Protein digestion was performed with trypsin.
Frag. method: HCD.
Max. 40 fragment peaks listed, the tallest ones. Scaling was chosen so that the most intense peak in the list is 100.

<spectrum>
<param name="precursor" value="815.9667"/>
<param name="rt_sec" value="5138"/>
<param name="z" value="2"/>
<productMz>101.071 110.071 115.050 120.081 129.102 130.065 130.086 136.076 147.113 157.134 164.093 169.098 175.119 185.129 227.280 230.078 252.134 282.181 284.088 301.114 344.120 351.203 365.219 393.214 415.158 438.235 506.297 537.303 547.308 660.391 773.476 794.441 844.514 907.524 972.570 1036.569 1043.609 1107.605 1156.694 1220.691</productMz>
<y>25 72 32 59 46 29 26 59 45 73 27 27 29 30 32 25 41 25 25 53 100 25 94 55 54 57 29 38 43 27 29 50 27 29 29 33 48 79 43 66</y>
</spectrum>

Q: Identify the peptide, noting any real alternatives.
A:
1. EPAILAEISGIVSFGK, 0.90

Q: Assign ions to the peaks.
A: y11 (1107.61); y12 (1220.69); immonium F (120.08); y4 (438.24); b4-H2O (393.21); y8 (794.44); y1-H2O (129.10); y1 (147.11); y5 (537.30); y10 (1036.57); y9 (907.52); b5-H2O (506.30); y1-NH3 (130.09); internal PAI (282.18); y3 (351.20)

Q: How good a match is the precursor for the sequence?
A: +12.9 ppm, based on a calculated m/z of 815.9562.

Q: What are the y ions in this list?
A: y1, y3, y4, y5, y8, y9, y10, y11 and y12.

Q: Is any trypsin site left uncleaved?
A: Missed sites: 0.

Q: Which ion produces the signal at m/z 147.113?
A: m/z 147.113, ion y1, the last residue (K), charge 1+.